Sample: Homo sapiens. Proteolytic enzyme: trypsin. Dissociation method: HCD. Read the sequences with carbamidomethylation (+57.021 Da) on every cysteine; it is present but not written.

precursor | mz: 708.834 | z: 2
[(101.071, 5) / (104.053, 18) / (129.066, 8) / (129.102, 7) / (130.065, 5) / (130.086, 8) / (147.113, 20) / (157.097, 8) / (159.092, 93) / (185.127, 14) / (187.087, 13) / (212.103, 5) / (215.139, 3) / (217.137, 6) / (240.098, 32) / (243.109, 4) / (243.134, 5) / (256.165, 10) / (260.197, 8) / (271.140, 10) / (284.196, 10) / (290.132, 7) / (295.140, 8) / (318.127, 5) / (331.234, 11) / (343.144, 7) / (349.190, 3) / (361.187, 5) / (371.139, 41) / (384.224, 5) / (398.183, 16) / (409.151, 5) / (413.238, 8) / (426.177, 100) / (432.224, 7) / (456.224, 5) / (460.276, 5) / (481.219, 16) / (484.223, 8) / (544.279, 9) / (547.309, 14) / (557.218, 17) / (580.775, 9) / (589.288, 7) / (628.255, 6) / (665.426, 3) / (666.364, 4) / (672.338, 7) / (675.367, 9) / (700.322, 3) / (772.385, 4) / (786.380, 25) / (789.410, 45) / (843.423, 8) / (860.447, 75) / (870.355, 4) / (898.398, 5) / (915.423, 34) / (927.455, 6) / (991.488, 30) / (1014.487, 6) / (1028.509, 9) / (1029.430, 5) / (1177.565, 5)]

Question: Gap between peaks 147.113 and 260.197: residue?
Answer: The interval measures 113.084 and matches leucine or isoleucine (L/I), residue mass 113.084.

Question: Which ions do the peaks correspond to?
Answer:
- 147.113: y1 +K
- 260.197: y2 +L
- 331.234: y3 +A
- 460.276: y4 +E
- 547.309: y5 +S
- 675.367: y6 +Q
- 789.410: y7 +N
- 860.447: y8 +A
- 991.488: y9 +M
- 1177.565: y10 +W
- 589.288: y10(2+)
- 240.098: b2 +(-17.03)-QQ
- 426.177: b3 +W
- 557.218: b4 +M
- 628.255: b5 +A
- 870.355: b7 +NQ
- 129.102: y1-H2O
- 130.086: y1-NH3
- 772.385: y7-NH3
- 843.423: y8-NH3
- 580.775: y10-NH3(2+)
- 409.151: b3-NH3
- 212.103: a2
- 398.183: a3
- 700.322: p-NH3(2+)
- 185.127: int AL
- 243.109: int NQ
- 290.132: int WM-CO
- 318.127: int WM
- 101.071: Imm-Q
- 104.053: Imm-M
- 159.092: Imm-W

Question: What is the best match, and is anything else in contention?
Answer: (-17.03)-QQWMANQSEALK
Probability correct: 0.99

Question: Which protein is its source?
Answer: Probable E3 ubiquitin-protein ligase IRF2BPL (IRF2BPL, Q9H1B7), residues 567 to 578.

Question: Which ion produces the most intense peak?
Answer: That peak, m/z 426.177, is b3: the first 3 residues (QQW), charge 1+.

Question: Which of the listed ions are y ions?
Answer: y1, y2, y3, y4, y5, y6, y7, y8, y9 and y10.